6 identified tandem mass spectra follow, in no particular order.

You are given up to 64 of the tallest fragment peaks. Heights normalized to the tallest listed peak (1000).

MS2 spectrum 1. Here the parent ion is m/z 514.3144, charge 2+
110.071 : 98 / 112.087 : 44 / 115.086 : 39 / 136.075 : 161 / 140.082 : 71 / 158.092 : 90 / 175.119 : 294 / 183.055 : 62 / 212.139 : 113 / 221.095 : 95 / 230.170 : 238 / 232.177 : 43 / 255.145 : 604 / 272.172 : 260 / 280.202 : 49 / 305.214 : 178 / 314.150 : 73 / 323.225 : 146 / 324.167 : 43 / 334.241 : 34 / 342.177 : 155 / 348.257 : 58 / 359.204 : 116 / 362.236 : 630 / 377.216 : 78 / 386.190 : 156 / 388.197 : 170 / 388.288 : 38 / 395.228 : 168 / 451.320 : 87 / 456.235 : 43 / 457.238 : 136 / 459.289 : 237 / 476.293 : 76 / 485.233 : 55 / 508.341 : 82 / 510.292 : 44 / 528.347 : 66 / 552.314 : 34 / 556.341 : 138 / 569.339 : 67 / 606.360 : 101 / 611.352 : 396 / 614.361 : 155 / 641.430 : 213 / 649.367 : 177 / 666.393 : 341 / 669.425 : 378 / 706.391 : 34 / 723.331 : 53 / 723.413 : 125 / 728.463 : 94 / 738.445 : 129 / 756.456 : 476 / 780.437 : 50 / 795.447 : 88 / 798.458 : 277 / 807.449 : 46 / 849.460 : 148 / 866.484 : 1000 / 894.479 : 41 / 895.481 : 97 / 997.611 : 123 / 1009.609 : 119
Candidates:
#1 [TMTpro]-GPPLSPR | 99%
Precursor mass error: -0.4 ppm | Intensity explained: 49% | Cleavages seen: 6 of 6 | Protein's organism: Mus musculus | Stretches of unproven order: none
What each peak is:
* 175.119 = y1+
* 272.172 = y2+
* 359.204 = y3+
* 569.339 = y5+
* 666.393 = y6+
* 362.236 = b1+
* 459.289 = b2+
* 556.341 = b3+
* 669.425 = b4+
* 756.456 = b5+
* 158.092 = y1-NH3+
* 255.145 = y2-NH3+
* 342.177 = y3-NH3+
* 552.314 = y5-NH3+
* 649.367 = y6-NH3+
* 738.445 = b5-H2O+
* 334.241 = a1+
* 528.347 = a3+
* 641.430 = a4+
* 728.463 = a5+
* 395.228 = PPLS internal
* 112.087 = R-NH3 immonium
* 305.214 = whole tag

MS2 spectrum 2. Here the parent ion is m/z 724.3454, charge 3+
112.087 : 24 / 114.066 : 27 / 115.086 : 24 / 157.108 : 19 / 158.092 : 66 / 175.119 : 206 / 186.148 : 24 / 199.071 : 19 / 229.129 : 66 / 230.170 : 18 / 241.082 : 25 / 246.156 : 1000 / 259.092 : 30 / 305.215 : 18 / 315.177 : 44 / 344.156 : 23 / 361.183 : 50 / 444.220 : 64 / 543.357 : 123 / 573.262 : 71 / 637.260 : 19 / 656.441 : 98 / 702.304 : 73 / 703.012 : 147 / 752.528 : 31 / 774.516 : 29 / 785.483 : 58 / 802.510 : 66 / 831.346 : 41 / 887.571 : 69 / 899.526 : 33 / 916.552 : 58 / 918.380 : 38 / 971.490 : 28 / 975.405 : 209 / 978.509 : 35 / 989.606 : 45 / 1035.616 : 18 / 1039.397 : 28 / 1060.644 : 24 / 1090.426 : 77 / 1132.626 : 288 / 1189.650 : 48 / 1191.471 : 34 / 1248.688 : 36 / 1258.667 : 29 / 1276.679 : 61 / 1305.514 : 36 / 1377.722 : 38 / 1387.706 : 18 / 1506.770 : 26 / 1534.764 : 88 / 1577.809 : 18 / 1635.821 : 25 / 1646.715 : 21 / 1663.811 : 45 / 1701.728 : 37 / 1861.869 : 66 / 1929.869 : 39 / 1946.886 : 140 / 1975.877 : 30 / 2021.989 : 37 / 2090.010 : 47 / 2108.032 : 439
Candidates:
#1 [TMTpro]-RVIENTDGSEEEM[Oxidation]DAR | 99%
Precursor mass error: +0.5 ppm | Intensity explained: 74% | Cleavages seen: 10 of 15 | Protein's organism: Mus musculus | Stretches of unproven order: R1-E4, T6-D7
What each peak is:
* 175.119 = y1+
* 246.156 = y2+
* 361.183 = y3+
* 637.260 = y5+
* 1039.397 = y9+
* 802.510 = b4+
* 916.552 = b5+
* 1132.626 = b7+
* 1189.650 = b8+
* 1276.679 = b9+
* 1534.764 = b11+
* 1663.811 = b12+
* 157.108 = y1-H2O+
* 158.092 = y1-NH3+
* 229.129 = y2-NH3+
* 344.156 = y3-NH3+
* 444.220 = y4-CH4SO+
* 573.262 = y5-CH4SO+
* 702.304 = y6-CH4SO+
* 831.346 = y7-CH4SO+
* 918.380 = y8-CH4SO+
* 975.405 = y9-CH4SO+
* 1090.426 = y10-CH4SO+
* 1191.471 = y11-CH4SO+
* 1305.514 = y12-CH4SO+
* 1646.715 = y15-CH4SO+
* 543.357 = b2-NH3+
* 656.441 = b3-NH3+
* 785.483 = b4-NH3+
* 899.526 = b5-NH3+
* 1258.667 = b9-H2O+
* 1387.706 = b10-H2O+
* 1861.869 = b14-CH4SO+
* 774.516 = a4+
* 1248.688 = a9+
* 1506.770 = a11+
* 1635.821 = a12+
* 703.012 = precursor-CH4SO+++
* 241.082 = EE-H2O internal
* 259.092 = EE internal
* 112.087 = R-NH3 immonium
* 305.215 = whole tag

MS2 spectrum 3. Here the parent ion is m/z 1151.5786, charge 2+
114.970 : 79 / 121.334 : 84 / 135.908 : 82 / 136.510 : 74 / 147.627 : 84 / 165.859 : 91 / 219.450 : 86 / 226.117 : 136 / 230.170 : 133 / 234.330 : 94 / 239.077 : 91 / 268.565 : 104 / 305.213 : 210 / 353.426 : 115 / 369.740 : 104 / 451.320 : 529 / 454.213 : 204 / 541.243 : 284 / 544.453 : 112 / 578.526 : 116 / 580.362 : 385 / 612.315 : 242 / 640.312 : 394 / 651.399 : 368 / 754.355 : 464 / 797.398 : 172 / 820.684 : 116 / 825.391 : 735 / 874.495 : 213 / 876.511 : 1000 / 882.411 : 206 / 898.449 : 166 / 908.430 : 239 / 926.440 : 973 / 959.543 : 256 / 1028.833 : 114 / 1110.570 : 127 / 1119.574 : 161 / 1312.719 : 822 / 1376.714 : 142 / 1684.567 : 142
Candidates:
#1 [+304.2071]-C[+45.9877]SVNATPQQM[+15.9949]PQAEK[+304.2071] | 90%
Protein's organism: Mus musculus
What each peak is:
* 451.320 = y1+
* 580.362 = y2+
* 651.399 = y3+
* 876.511 = y5+
* 1376.714 = y9+
* 454.213 = b1+
* 541.243 = b2+
* 640.312 = b3+
* 754.355 = b4+
* 825.391 = b5+
* 926.440 = b6+
* 959.543 = y6-CH4SO+
* 1312.719 = y9-CH4SO+
* 908.430 = b6-H2O+
* 612.315 = a3+
* 797.398 = a5+
* 898.449 = a6+
* 1119.574 = precursor-CH4SO++
* 226.117 = PQ internal
* 305.213 = whole tag

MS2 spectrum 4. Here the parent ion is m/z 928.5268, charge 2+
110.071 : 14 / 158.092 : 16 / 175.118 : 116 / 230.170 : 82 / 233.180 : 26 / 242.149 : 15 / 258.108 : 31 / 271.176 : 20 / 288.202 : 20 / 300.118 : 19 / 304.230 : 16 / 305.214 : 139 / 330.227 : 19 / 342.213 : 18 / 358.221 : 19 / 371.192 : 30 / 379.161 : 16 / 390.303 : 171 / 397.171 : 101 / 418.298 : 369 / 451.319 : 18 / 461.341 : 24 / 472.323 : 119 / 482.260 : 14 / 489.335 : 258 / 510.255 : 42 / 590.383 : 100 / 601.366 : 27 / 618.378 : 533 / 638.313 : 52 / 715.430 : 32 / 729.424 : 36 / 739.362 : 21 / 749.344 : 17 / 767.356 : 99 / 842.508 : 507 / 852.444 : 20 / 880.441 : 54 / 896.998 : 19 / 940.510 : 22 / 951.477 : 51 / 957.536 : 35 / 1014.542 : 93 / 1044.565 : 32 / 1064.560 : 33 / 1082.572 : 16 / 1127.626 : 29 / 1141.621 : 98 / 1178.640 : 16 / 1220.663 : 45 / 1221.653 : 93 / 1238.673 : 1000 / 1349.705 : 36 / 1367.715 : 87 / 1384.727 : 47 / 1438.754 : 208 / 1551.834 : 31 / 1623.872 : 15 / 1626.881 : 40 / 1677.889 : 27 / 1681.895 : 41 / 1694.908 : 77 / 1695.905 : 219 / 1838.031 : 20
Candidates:
#1 [TMTpro]-LAEPPSDIQEIALR | 99%
Precursor mass error: +0.8 ppm | Intensity explained: 82% | Cleavages seen: 12 of 13 | Protein's organism: Mus musculus | Stretches of unproven order: I11-A12
What each peak is:
* 175.118 = y1+
* 288.202 = y2+
* 472.323 = y4+
* 601.366 = y5+
* 729.424 = y6+
* 842.508 = y7+
* 957.536 = y8+
* 1044.565 = y9+
* 1141.621 = y10+
* 1238.673 = y11+
* 1367.715 = y12+
* 1438.754 = y13+
* 418.298 = b1+
* 489.335 = b2+
* 618.378 = b3+
* 715.430 = b4+
* 1014.542 = b7+
* 1127.626 = b8+
* 1384.727 = b10+
* 158.092 = y1-NH3+
* 271.176 = y2-NH3+
* 342.213 = y3-NH3+
* 940.510 = y8-NH3+
* 1220.663 = y11-H2O+
* 1221.653 = y11-NH3+
* 1349.705 = y12-H2O+
* 1551.834 = b12-NH3+
* 390.303 = a1+
* 461.341 = a2+
* 590.383 = a3+
* 242.149 = IQ internal
* 258.108 = QE internal
* 300.118 = PSD internal
* 371.192 = IQE internal
* 397.171 = PPSD internal
* 510.255 = PPSDI internal
* 638.313 = PPSDIQ internal
* 305.214 = whole tag

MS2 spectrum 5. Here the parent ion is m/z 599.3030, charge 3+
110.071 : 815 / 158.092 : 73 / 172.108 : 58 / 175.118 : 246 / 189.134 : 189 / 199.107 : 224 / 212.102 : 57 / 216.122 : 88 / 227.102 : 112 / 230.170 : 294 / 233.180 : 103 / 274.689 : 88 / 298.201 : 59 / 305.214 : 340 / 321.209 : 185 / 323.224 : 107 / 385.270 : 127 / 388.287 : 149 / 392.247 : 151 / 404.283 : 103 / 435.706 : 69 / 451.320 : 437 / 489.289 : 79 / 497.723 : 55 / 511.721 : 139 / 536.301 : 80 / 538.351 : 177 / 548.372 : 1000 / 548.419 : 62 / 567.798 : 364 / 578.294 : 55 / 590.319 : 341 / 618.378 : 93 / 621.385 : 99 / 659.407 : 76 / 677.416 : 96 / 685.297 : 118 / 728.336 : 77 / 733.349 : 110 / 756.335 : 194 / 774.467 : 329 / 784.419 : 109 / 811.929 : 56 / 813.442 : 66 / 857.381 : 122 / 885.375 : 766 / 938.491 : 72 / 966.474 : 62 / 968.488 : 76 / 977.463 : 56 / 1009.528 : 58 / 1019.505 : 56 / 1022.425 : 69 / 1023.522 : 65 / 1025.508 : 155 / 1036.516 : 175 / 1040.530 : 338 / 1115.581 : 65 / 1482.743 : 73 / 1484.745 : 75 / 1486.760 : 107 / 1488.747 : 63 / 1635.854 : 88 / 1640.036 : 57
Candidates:
#1 [+304.2071]-SGSC[+45.9877]AEHPEPK[+304.2071] | 90%
Protein's organism: Mus musculus
What each peak is:
* 451.320 = y1+
* 548.372 = y2+
* 274.689 = y2++
* 677.416 = y3+
* 774.467 = y4+
* 392.247 = b1+
* 536.301 = b3+
* 685.297 = b4+
* 756.335 = b5+
* 885.375 = b6+
* 1022.425 = b7+
* 511.721 = b7++
* 659.407 = y3-H2O+
* 728.336 = a5+
* 857.381 = a6+
* 199.107 = PE-CO internal
* 227.102 = PE internal
* 110.071 = H immonium
* 305.214 = whole tag

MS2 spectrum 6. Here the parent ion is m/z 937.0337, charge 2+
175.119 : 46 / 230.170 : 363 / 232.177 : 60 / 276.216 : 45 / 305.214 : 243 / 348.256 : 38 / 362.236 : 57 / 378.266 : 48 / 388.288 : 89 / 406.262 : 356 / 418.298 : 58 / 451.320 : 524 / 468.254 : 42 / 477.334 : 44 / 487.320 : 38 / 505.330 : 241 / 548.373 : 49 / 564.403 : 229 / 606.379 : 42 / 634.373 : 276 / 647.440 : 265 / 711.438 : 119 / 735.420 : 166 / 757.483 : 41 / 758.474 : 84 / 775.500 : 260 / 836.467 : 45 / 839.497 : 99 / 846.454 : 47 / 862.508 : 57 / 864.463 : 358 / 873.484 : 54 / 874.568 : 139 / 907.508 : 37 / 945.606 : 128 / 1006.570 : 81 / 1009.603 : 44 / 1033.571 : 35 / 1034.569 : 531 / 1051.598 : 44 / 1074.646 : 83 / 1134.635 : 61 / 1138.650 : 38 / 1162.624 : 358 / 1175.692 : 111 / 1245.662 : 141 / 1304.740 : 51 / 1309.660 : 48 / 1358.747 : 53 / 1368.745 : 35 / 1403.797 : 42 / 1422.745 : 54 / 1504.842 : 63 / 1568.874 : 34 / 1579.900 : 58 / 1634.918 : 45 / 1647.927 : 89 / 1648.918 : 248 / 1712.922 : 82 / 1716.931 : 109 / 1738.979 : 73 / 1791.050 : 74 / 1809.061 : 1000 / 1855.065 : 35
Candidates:
#1 [TMTpro]-TVETEAVQM[Oxidation]LK[TMTpro] | 99%
Precursor mass error: +0.3 ppm | Intensity explained: 63% | Cleavages seen: 9 of 10 | Protein's organism: Mus musculus | Stretches of unproven order: A6-V7
What each peak is:
* 451.320 = y1+
* 564.403 = y2+
* 711.438 = y3+
* 839.497 = y4+
* 1009.603 = y6+
* 1138.650 = y7+
* 1368.745 = y9+
* 406.262 = b1+
* 505.330 = b2+
* 634.373 = b3+
* 735.420 = b4+
* 864.463 = b5+
* 1034.569 = b7+
* 1162.624 = b8+
* 1309.660 = b9+
* 1422.745 = b10+
* 647.440 = y3-CH4SO+
* 775.500 = y4-CH4SO+
* 874.568 = y5-CH4SO+
* 945.606 = y6-CH4SO+
* 1074.646 = y7-CH4SO+
* 1175.692 = y8-CH4SO+
* 1304.740 = y9-CH4SO+
* 1403.797 = y10-CH4SO+
* 487.320 = b2-H2O+
* 846.454 = b5-H2O+
* 1245.662 = b9-CH4SO+
* 1358.747 = b10-CH4SO+
* 378.266 = a1+
* 477.334 = a2+
* 606.379 = a3+
* 836.467 = a5+
* 1006.570 = a7+
* 1134.635 = a8+
* 305.214 = whole tag

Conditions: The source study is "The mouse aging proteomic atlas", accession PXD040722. The biological material was derived from Mus musculus. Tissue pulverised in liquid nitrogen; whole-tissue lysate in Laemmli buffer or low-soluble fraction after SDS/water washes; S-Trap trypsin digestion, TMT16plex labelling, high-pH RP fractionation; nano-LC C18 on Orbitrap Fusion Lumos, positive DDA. Proteins were digested with trypsin. Acquisition was done on Orbitrap Fusion Lumos.